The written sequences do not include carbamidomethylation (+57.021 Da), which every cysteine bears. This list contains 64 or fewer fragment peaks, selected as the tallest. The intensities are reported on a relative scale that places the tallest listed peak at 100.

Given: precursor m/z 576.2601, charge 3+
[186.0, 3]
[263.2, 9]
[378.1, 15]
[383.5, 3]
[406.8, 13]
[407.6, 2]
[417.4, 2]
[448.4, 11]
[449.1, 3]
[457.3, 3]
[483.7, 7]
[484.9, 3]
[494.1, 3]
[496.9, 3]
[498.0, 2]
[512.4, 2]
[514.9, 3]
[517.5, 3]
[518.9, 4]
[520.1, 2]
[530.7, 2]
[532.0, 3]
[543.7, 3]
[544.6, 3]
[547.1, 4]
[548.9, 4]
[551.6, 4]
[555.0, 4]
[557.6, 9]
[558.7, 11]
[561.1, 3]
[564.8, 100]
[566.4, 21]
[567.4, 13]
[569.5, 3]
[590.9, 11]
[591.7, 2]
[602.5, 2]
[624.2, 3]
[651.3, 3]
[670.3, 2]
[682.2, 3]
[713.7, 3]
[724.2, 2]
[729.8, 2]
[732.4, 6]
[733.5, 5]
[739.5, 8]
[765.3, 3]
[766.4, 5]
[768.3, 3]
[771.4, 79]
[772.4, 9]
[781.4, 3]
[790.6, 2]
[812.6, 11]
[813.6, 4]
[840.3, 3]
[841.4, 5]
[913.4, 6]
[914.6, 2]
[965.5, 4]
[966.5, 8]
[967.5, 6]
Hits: {"GQDM(ox)VFTVYGDHWR": "confident"}
Mods: oxidation on M4
Error: +0.9 ppm
Bonds covered: 3 of 13
Precursor neutral mass: 1725.758 Da
Order taken from the database: G1-Q2, D3-V5, F6-Y9, G10-R14
Interpreted peaks:
- y5, 670.3
- y9++, 590.9
- y12++, 771.4
- b2, 186.0
- b5, 547.1
- b10++ or y13+++, 557.6

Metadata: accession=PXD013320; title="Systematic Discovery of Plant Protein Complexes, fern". The sample was sourced from Ceratopteris richardii. Recorded for this sample: run type: fraction series; material: frond extract; extract: native extract, size exclusion chromatography. The proteins had been digested by trypsin. Tandem mass spectra were obtained on Orbitrap Fusion. The fragment scans are low resolution (about ±0.5 m/z).